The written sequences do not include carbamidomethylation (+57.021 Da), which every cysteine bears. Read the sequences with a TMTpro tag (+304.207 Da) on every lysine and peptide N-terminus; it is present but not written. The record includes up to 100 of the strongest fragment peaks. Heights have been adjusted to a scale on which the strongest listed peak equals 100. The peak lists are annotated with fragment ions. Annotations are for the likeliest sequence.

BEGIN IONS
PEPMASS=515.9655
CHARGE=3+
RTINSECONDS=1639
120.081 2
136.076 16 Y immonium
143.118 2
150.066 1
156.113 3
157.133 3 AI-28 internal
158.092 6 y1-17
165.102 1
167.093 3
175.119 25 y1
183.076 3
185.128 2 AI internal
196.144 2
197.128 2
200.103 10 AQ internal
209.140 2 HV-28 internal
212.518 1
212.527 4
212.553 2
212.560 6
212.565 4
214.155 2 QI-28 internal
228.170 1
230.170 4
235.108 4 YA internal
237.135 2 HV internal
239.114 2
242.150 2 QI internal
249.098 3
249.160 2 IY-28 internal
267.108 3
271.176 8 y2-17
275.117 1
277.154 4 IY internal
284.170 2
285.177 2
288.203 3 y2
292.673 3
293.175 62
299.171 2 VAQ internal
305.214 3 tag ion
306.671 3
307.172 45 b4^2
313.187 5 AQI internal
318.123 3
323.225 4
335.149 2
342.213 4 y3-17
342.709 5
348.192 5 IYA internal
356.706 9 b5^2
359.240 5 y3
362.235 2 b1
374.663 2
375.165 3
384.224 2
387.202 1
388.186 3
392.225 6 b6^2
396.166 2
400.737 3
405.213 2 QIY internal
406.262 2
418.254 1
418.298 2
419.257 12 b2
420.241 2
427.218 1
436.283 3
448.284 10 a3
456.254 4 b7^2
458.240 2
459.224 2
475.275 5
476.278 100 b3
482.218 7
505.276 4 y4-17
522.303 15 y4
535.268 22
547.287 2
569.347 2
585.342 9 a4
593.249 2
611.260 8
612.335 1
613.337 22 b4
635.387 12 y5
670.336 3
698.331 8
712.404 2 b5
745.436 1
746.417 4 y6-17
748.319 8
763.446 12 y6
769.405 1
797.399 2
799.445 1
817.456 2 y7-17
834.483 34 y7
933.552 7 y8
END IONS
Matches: {"GGGHVAQIYAIR": "99%"}
Mods: only the fixed ones | Monoisotopic mass: 1544.8748 Da | Precursor mass error: -0.1 ppm | Backbone bonds with an ion: 11 of 11 | Measured neutral mass: 1544.875 Da
Apparently also in the isolation window: DDYVHEFCR (3+), giving 335.149 (y2) | 482.218 (y3) | 535.268 (b2) | 611.260 (y4) | 698.331 (b3) | 748.319 (y5) | 797.399 (b4)

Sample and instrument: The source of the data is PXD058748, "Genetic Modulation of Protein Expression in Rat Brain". Organism(s): Rattus norvegicus. Conditions of this sample: material: whole brain. The proteins had been digested by trypsin. The mass spectrometer used was Orbitrap Fusion, with HCD as the fragmentation method.